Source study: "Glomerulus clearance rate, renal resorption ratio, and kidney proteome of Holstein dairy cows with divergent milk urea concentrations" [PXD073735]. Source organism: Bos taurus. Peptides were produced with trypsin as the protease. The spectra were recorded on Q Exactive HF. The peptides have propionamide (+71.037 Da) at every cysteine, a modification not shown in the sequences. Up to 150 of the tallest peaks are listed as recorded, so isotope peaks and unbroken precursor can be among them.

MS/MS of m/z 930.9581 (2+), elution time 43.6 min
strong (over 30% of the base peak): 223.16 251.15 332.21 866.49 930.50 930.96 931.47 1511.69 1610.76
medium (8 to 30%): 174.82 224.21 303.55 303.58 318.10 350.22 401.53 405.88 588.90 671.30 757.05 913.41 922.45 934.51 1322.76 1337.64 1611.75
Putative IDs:
1) HLVCSSGGN[+0.9840]AGIAAAYAAR [60%]
Observed mass: 1859.902 Da
Peak assignments: {"223.16": "a2", "251.15": "b2", "332.21": "b3-H2O", "350.22": "b3", "922.45": "prec-NH3²⁺", "930.96": "prec²⁺", "931.47": "prec²⁺ M+1", "934.51": "y10", "1337.64": "y15", "1511.69": "y16", "1610.76": "y17", "1611.75": "y17 M+1"}